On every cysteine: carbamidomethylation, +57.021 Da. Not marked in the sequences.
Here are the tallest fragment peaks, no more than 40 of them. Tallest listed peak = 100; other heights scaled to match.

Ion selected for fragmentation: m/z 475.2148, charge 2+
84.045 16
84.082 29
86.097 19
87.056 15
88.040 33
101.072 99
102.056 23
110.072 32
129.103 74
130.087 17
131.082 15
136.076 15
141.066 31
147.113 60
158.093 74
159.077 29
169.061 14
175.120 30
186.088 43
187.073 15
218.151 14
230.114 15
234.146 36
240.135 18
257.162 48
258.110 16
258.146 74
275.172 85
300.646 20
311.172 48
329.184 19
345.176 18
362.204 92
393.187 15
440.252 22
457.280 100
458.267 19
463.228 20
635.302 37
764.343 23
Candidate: NAESNAESK, secure
Precursor mass error: +0.2 ppm | Protein: 60S ribosomal protein L17 (Esi_0263_0041, D7FU31) | Position in protein: 121-129 | Taxon: Ectocarpus siliculosus | Precursor neutral mass: 948.415 Da | Stretches of unproven order: N1-A2, S4-E7
Marked peaks:
- y1, 147.113
- y2, 234.146
- y6, 635.302
- y7, 764.343
- b2, 186.088
- y1-H2O, 129.103
- y1-NH3, 130.087
- y3-H2O, 345.176
- b2-NH3, 169.061
- a1, 87.056
- a2, 158.093
- immonium E-H2O, 84.045
- immonium K-NH3, 84.082
- immonium E, 102.056

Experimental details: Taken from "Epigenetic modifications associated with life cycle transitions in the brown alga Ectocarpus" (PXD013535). Sample source (organism): Ectocarpus siliculosus. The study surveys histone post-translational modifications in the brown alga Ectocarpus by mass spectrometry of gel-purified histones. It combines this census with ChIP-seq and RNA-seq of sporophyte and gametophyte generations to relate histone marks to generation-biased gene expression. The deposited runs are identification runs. Experimental condition: strain: Ec32; material: histones from isolated nuclei; extract: acid-extracted histones, SDS-PAGE gel band, protease digest. Digestion enzyme: trypsin. Measured on Q Exactive HF-X (HCD).